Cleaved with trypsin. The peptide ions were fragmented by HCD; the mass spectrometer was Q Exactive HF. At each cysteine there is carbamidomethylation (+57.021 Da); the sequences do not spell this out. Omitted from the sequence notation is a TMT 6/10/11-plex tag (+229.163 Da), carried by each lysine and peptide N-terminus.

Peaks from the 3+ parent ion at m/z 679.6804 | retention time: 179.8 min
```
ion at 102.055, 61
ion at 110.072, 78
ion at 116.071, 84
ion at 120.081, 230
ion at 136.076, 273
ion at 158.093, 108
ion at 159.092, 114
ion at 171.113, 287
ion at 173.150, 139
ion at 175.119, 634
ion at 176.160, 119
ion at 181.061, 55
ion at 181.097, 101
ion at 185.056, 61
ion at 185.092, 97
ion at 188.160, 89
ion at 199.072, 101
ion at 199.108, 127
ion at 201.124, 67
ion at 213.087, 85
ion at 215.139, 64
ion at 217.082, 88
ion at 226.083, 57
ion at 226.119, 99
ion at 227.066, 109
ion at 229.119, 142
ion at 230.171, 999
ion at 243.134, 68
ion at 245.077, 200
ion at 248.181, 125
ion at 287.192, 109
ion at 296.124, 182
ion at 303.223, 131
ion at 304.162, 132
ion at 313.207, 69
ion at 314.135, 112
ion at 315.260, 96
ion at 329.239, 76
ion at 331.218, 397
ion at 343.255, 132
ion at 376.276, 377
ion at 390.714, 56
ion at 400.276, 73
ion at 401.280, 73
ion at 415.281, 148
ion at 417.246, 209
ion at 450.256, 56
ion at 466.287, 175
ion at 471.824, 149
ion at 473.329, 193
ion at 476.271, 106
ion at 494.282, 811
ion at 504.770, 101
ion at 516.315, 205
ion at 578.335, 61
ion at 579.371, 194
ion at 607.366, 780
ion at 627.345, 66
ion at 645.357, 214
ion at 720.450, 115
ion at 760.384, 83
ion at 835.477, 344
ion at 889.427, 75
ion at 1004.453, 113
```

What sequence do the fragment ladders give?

With m/z 679.6804 and charge 3+, the precursor has a neutral mass of 2036.019 Da.

y series, C-terminal end first, starting from the mass of water plus a proton (19.018):
y1 175.119: +156.101 = R
y2 304.162: +129.043 = E
y3 417.246: +113.084 = L/I
y4 516.315: +99.069 = V
y5 645.357: +129.042 = E
y6 760.384: +115.027 = D
y7 889.427: +129.043 = E
y8 1004.453: +115.026 = D
From the final y ion to the whole peptide (MH+): 1032.57 = an unread stretch

b ladder (N-terminus first), start = proton (1.007):
b1 331.218: +330.211 = T with the terminal +229.16
b2 494.282: +163.064 = Y
b3 607.366: +113.084 = L/I
b4 720.450: +113.084 = L/I
b5 835.477: +115.027 = D

b 835.477 plus y 1004.453 differs from the neutral mass plus two protons by 198.10 = a gap consistent with P + T

Combined: TYLLD(198.10 Da)DEDEVLER. These steps give only the mass of each gap. L is written for L/I.

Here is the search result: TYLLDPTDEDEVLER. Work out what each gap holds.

Gap 198.10 -> PT (198.100)
Peptide mass: 2036.015 Da (calculated).

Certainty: 99%
Fragment matches:
* 102.055 = imm. E
* 136.076 = imm. Y
* 158.093 = y_1-NH3
* 171.113 = int. PT-CO
* 175.119 = y_1
* 181.097 = int. PT-H2O
* 185.092 = int. DP-CO
* 199.072 = int. TD-H2O
* 199.108 = int. PT
* 201.124 = int. LD-CO
* 213.087 = int. DP
* 215.139 = int. LE-CO
* 217.082 = int. TD
* 227.066 = int. DE-H2O
* 229.119 = int. LD
* 230.171 = intact tag
* 243.134 = int. LE
* 245.077 = int. DE
* 296.124 = int. DPT-H2O
* 303.223 = a_1
* 304.162 = y_2
* 314.135 = int. DPT
* 331.218 = b_1
* 417.246 = y_3
* 466.287 = a_2
* 476.271 = b_2-H2O
* 494.282 = b_2
* 516.315 = y_4
* 579.371 = a_3
* 607.366 = b_3
* 627.345 = y_5-H2O
* 645.357 = y_5
* 720.450 = b_4
* 760.384 = y_6
* 835.477 = b_5
* 889.427 = y_7
* 1004.453 = y_8